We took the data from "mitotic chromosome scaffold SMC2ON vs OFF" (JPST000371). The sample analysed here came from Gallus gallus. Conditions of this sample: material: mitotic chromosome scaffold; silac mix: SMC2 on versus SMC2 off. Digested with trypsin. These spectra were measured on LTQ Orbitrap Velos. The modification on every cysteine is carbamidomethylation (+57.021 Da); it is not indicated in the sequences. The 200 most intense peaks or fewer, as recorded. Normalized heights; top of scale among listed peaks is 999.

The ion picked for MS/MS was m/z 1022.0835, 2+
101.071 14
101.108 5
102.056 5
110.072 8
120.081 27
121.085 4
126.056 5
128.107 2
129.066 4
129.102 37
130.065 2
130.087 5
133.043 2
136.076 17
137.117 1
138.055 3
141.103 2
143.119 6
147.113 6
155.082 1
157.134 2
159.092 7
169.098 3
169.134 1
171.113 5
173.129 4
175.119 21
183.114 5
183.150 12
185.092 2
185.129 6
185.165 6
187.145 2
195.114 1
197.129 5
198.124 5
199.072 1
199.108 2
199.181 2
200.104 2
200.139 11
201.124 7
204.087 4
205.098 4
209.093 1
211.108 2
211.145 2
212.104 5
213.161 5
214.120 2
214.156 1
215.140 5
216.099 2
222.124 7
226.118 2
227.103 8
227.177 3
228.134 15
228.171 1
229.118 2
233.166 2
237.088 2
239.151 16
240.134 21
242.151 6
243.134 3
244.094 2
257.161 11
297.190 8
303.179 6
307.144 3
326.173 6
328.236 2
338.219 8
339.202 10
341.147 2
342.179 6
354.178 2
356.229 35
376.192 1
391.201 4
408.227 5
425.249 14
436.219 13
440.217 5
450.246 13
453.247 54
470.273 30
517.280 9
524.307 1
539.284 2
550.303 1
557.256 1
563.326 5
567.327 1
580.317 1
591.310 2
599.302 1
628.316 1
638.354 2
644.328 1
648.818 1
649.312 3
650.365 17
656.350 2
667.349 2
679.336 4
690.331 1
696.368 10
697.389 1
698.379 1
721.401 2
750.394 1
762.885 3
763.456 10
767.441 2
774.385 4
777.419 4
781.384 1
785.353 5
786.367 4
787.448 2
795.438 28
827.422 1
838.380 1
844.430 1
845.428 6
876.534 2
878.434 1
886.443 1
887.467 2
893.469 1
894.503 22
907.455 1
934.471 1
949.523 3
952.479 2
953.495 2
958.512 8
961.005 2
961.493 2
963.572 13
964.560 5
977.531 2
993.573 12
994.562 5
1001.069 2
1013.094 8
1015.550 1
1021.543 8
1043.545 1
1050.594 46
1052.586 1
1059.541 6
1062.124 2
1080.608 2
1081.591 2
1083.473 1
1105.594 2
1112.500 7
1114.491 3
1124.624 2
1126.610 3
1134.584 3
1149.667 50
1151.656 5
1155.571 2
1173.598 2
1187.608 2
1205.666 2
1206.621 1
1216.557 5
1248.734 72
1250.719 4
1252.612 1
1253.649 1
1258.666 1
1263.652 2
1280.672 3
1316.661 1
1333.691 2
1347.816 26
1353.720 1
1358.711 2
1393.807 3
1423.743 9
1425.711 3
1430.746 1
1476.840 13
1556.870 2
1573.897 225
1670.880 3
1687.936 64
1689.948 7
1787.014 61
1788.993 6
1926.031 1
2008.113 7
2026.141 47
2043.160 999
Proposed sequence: KQVNPEVVVSSLLSIFQR
Probability: 99%
Calculated monoisotopic mass: 2042.1524 Da
Error: +0.0 ppm
Bonds covered: 16 of 17
Order not fixed by the main ion series: K1-Q2
Labelled peaks: 101.071 immonium Q; 101.108 a1+; 102.056 immonium E; 120.081 immonium F; 121.085 immonium F isotope; 173.129 int(SL-CO); 175.119 y1+; 183.114 int(SL-H2O); 199.108 int(PE-CO); 199.181 int(LL-CO); 200.139 int(QV-CO); 201.124 int(SL); 209.093 int(PE-H2O); 211.108 int(EV-H2O); 212.104 int(NP); 214.120 int(VN); 227.103 int(PE); 227.177 int(LL); 228.134 int(QV); 229.118 int(EV); 239.151 b2-H2O+; 240.134 b2-NH3+; 257.161 b2+; 303.179 y2+; 326.173 int(PEV); 328.236 a3+; 338.219 b3-H2O+; 339.202 b3-NH3+; 341.147 int(NPE); 342.179 int(QVN); 356.229 b3+; 440.217 int(VNPE); 450.246 y3+; 453.247 b4-NH3+; 470.273 b4+; 524.307 int(PEVVV); 550.303 b5-NH3+; 563.326 y4+; 567.327 b5+; 650.365 y5+; 679.336 b6-NH3+; 696.368 b6+; 763.456 y6+; 767.441 a7+; 777.419 b7-H2O+; 787.448 y14++; 795.438 b7+; 876.534 y7+; 894.503 b8+; 949.523 y17-NH3++; 963.572 y8+; 993.573 b9+; 1013.094 parent-H2O++; 1050.594 y9+; 1080.608 b10+; 1149.667 y10+; 1248.734 y11+; 1347.816 y12+; 1393.807 b13+; 1476.840 y13+; 1556.870 y14-NH3+; 1573.897 y14+; 1687.936 y15+; 1787.014 y16+; 2043.160 parent+